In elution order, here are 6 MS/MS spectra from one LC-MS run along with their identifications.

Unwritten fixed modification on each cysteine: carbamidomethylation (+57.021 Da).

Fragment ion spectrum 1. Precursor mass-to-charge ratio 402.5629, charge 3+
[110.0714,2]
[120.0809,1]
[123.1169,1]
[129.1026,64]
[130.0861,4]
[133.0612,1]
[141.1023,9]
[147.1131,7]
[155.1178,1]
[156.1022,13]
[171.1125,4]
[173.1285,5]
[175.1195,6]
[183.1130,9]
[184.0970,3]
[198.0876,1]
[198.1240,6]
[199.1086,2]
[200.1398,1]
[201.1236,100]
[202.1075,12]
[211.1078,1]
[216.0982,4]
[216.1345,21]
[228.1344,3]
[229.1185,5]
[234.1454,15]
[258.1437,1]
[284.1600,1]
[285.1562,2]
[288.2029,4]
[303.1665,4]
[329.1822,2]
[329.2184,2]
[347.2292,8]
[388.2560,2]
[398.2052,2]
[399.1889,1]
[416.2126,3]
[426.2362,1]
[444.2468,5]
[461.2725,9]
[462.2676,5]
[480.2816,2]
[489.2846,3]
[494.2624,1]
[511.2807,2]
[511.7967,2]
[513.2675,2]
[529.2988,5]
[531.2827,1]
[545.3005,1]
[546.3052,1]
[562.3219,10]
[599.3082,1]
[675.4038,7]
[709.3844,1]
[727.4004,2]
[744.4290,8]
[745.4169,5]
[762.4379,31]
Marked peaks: [(147.1131, "y1 +K"), (234.1454, "y2 +S"), (347.2292, "y3 +L"), (461.2725, "y4 +N"), (562.3219, "y5 +T"), (675.4038, "y6 +L"), (762.4379, "y7 +S"), (489.2846, "y9 2+ +SK"), (229.1185, "b2 +DI"), (444.2468, "b4 +SK"), (531.2827, "b5 +S"), (745.4169, "b7 +LT"), (129.1026, "y1-H2O"), (130.0861, "y1-NH3"), (216.1345, "y2-H2O"), (329.2184, "y3-H2O"), (744.4290, "y7-H2O"), (480.2816, "y9-H2O 2+"), (211.1078, "b2-H2O"), (426.2362, "b4-H2O"), (513.2675, "b5-H2O"), (727.4004, "b7-H2O"), (201.1236, "a2"), (198.0876, "internal TN-H2O"), (200.1398, "internal NL-CO"), (216.0982, "internal TN"), (228.1344, "internal NL"), (285.1562, "internal SKS-H2O"), (303.1665, "internal SKS"), (329.1822, "internal LTN"), (416.2126, "internal SLTN")]
Suggested sequence: DISKSLTNLSK
Assignment confidence: 0.99
Also possible: n/a
Calculated mass: 1204.6663 Da | Share of listed intensity explained: 76% | Species: Homo sapiens

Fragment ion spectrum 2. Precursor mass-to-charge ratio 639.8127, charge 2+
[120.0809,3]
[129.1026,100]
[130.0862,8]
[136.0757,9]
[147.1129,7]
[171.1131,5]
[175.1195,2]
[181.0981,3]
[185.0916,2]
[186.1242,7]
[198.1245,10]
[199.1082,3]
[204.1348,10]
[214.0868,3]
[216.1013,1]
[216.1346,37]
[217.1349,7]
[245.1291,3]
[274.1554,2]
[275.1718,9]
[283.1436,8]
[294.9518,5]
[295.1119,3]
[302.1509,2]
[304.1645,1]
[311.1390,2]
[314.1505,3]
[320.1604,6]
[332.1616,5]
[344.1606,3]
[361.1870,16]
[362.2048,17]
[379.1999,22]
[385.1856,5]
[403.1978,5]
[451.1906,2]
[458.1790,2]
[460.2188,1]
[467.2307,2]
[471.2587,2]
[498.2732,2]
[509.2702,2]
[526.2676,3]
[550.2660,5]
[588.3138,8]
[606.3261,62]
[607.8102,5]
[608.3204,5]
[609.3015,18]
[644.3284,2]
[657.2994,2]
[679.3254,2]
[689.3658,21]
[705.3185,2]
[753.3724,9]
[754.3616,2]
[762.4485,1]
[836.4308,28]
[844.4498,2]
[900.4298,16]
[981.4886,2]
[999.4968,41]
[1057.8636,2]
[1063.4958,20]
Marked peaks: [(147.1129, "y1 +K"), (204.1348, "y2 +G"), (275.1718, "y3 +A"), (362.2048, "y4 +S"), (509.2702, "y5 +F"), (606.3261, "y6 +P"), (900.4298, "y8 +FM(ox)"), (1063.4958, "y9 +Y"), (216.1346, "b2 +SK"), (379.1999, "b3 +Y"), (526.2676, "b4 +F"), (129.1026, "y1-H2O"), (130.0862, "y1-NH3"), (186.1242, "y2-H2O"), (588.3138, "y6-H2O"), (689.3658, "y7-CH4SO"), (836.4308, "y8-CH4SO"), (999.4968, "y9-CH4SO"), (198.1245, "b2-H2O"), (199.1082, "b2-NH3"), (361.1870, "b3-H2O"), (609.3015, "b5-CH4SO"), (498.2732, "a4"), (217.1349, "internal PF-CO"), (245.1291, "internal PF"), (283.1436, "internal YF-CO"), (295.1119, "internal FM(ox)"), (311.1390, "internal YF"), (314.1505, "internal PFS-H2O"), (332.1616, "internal PFS"), (403.1978, "internal PFSA"), (458.1790, "internal YFM(ox)"), (460.2188, "internal PFSAG"), (120.0809, "imm. F"), (136.0757, "imm. Y")]
Suggested sequence: SKYFM(ox)PFSAGK
Assignment confidence: 0.99
Also possible: n/a
Calculated mass: 1277.6114 Da | Share of listed intensity explained: 86% | Species: Homo sapiens

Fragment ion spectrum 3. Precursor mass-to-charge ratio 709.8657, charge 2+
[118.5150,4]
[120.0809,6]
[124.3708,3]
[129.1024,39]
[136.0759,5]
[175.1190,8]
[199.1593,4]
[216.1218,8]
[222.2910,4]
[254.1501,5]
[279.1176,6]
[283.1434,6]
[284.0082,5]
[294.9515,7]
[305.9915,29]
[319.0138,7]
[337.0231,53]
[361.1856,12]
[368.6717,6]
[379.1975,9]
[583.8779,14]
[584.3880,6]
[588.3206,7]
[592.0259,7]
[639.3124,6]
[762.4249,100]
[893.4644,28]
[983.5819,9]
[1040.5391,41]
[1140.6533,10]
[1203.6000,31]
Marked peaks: [(175.1190, "y1 +R"), (762.4249, "y7"), (893.4644, "y8 +M"), (1040.5391, "y9 +F"), (1203.6000, "y10 +Y"), (379.1975, "b3 +SKY"), (361.1856, "b3-H2O"), (279.1176, "internal FM"), (120.0809, "imm. F"), (136.0759, "imm. Y")]
Suggested sequence: SKYFMPFSAGKR
Assignment confidence: 0.90
Also possible: n/a
Calculated mass: 1417.7176 Da | Share of listed intensity explained: 50% | Species: Homo sapiens

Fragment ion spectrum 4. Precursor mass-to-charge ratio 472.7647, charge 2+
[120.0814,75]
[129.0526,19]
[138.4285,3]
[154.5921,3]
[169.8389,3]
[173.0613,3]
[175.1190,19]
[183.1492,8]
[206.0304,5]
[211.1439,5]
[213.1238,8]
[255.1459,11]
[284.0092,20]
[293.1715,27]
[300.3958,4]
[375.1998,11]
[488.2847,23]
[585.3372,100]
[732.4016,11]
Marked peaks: [(175.1190, "y1 +R"), (375.1998, "y3 +AE"), (488.2847, "y4 +L"), (585.3372, "y5 +P"), (293.1715, "y5 2+"), (732.4016, "y6 +F"), (213.1238, "b2 +(ac)-GI"), (183.1492, "internal PL-CO"), (211.1439, "internal PL"), (120.0814, "imm. F")]
Suggested sequence: (ac)-GIFPLAER
Assignment confidence: 0.99
Also possible: n/a
Calculated mass: 943.5127 Da | Share of listed intensity explained: 80% | Species: Homo sapiens

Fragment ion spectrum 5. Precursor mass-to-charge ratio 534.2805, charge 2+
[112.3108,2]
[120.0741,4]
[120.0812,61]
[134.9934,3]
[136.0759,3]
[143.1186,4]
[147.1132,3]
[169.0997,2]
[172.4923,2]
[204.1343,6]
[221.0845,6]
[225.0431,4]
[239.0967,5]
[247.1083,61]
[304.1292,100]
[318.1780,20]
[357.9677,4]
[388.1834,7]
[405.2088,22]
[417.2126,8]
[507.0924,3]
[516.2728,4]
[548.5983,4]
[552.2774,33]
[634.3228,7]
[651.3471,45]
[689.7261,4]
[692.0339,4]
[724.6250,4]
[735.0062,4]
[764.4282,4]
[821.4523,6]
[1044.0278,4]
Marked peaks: [(147.1132, "y1 +K"), (204.1343, "y2 +G"), (318.1780, "y3 +N"), (405.2088, "y4 +S"), (552.2774, "y5 +F"), (651.3471, "y6 +V"), (764.4282, "y7 +I"), (821.4523, "y8 +G"), (247.1083, "b2 +(ac)-GF"), (304.1292, "b3 +G"), (417.2126, "b4 +I"), (388.1834, "y4-NH3"), (634.3228, "y6-NH3"), (120.0812, "imm. F")]
Suggested sequence: (ac)-GFGIVFSNGK
Assignment confidence: 0.99
Also possible: n/a
Calculated mass: 1066.5447 Da | Share of listed intensity explained: 85%

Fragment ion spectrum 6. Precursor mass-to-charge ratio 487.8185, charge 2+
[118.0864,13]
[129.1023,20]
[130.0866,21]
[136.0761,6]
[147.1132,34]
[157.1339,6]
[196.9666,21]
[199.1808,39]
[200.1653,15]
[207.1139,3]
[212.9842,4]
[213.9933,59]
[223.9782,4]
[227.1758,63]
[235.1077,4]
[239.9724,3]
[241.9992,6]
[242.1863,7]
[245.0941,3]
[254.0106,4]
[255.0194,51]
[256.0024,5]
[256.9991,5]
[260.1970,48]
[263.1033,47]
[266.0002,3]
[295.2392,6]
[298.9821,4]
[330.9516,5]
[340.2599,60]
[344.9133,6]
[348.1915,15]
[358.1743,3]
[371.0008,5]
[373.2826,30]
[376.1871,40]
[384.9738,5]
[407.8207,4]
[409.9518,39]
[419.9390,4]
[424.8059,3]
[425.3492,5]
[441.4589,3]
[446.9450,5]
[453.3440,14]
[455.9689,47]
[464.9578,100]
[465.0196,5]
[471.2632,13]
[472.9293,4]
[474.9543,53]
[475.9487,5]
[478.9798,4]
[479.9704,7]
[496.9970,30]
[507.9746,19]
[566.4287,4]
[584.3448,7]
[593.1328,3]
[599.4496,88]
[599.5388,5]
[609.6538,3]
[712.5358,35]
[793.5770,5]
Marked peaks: [(147.1132, "y1 +K"), (260.1970, "y2 +L"), (373.2826, "y3 +L"), (599.4496, "y5 +LL"), (712.5358, "y6 +L"), (263.1033, "b2 +(ac)-YG"), (376.1871, "b3 +L"), (129.1023, "y1-H2O"), (130.0866, "y1-NH3"), (242.1863, "y2-H2O"), (245.0941, "b2-H2O"), (358.1743, "b3-H2O"), (471.2632, "b4-H2O"), (584.3448, "b5-H2O"), (235.1077, "a2"), (348.1915, "a3"), (340.2599, "internal LLL"), (453.3440, "internal LLLL"), (136.0761, "imm. Y")]
Suggested sequence: (ac)-YGLLLLLK
Assignment confidence: 0.99
Also possible: n/a
Calculated mass: 973.6212 Da | Share of listed intensity explained: 42%

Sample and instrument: Organism: Homo sapiens. The digesting enzyme was trypsin. Fragmentation = HCD.